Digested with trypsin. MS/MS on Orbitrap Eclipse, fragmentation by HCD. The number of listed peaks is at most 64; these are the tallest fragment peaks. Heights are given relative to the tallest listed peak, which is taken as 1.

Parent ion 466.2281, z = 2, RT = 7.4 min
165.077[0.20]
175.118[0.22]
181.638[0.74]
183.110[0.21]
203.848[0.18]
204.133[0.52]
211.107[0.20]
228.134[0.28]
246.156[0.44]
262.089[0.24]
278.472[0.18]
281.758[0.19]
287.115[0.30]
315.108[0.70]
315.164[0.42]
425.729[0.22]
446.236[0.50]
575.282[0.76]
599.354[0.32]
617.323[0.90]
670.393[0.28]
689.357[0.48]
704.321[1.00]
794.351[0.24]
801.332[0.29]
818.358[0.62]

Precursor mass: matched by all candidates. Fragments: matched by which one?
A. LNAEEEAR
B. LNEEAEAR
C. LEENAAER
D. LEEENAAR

B - LNEEAEAR.

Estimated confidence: high
Peaks accounted for: 704.321: y6, 575.282: y5, 818.358: y7, 446.236: y4, 246.156: y2, 801.332: y7-NH3, 228.134: b2, 175.118: y1, 211.107: b2-NH3